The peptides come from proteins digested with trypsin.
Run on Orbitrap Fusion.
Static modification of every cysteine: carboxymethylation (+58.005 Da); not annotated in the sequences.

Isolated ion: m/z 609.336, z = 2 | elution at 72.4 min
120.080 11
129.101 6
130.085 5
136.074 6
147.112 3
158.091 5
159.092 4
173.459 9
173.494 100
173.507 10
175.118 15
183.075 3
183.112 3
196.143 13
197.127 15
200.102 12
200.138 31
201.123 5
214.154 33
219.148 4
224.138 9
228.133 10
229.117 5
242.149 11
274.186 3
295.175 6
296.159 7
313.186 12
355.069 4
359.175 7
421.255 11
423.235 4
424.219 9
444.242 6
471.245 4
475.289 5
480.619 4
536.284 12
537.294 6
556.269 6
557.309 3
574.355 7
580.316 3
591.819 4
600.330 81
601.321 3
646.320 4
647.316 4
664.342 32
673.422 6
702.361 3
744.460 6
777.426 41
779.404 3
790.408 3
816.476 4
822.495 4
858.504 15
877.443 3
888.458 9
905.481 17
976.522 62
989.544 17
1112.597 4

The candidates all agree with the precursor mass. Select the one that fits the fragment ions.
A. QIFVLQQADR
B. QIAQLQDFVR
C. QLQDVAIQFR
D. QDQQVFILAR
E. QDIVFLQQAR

B. Matched b and y ion counts: 3 for A, 10 for B, 3 for C, 1 for D and 1 for E.

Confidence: almost certain
Explained peaks: 120.080: imm. F | 158.091: y1-NH3 | 175.118: y1 | 200.102: int AQ | 214.154: a2 | 224.138: b2-H2O | 242.149: b2 | 274.186: y2 | 295.175: b3-H2O | 296.159: b3-NH3 | 313.186: b3 | 421.255: y3 | 423.235: b4-H2O | 424.219: b4-NH3 | 444.242: y7-H2O^2 | 536.284: y4 | 537.294: b5-NH3 | 600.330: parent-H2O^2 | 646.320: y5-H2O | 647.316: y5-NH3 | 664.342: y5 | 777.426: y6 | 779.404: b7-H2O | 888.458: y7-NH3 | 905.481: y7 | 976.522: y8